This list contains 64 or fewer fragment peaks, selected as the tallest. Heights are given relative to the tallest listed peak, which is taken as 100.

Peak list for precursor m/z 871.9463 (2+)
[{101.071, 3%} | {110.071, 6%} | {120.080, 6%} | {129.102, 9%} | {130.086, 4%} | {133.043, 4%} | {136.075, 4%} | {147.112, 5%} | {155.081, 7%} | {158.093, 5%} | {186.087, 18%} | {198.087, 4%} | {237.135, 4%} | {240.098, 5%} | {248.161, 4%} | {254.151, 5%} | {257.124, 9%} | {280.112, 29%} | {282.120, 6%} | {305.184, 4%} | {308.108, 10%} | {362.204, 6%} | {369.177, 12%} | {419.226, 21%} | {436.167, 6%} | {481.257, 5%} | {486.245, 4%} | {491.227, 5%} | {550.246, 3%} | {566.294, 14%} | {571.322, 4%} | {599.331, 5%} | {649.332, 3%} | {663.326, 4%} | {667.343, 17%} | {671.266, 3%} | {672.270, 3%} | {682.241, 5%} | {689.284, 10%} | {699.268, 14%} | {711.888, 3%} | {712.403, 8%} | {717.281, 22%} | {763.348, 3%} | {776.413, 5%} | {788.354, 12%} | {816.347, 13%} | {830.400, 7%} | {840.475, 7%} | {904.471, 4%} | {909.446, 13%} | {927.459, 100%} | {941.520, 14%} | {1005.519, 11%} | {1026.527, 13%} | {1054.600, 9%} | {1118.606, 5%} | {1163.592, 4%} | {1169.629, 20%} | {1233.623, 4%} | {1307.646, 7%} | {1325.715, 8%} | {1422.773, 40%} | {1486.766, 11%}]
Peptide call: NAAPGVDLTQLLNNM[+15.9949]R [90%]
Modifications: oxidation on M15 | Elemental formula: C72H123N23O25S | Theoretical neutral mass: 1741.8781 Da | Precursor mass error: -0.0 ppm | Intensity explained: 31% | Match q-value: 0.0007 | Organism: Homo sapiens | Peptide ends: one end was not made by the enzyme
Peak identities: {"101.071": "imm(Q)", "158.093": "a(2)", "186.087": "b(2)", "240.098": "b(3)-NH3", "257.124": "b(3)", "486.245": "y(4)-CH4SO", "550.246": "y(4)", "599.331": "y(5)-CH4SO", "663.326": "y(5)", "776.413": "y(6)", "840.475": "y(7)-CH4SO", "904.471": "y(7)", "941.520": "y(8)-CH4SO", "1005.519": "y(8)", "1054.600": "y(9)-CH4SO", "1118.606": "y(9)", "1169.629": "y(10)-CH4SO", "1233.623": "y(10)", "1325.715": "y(12)-CH4SO", "1422.773": "y(13)-CH4SO", "1486.766": "y(13)"}

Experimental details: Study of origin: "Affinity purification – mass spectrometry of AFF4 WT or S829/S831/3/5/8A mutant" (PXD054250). The sample was sourced from Homo sapiens. Experimental condition: strain: HEK293T; material: cells; treatment: insulin; dose: 100 nM; time: 30 min; extract: anti-FLAG immunoprecipitation. The peptides come from proteins digested with trypsin. Spectrometer: Orbitrap Fusion Lumos. Fragments with a clear isotope pattern were recalculated as singly charged ions.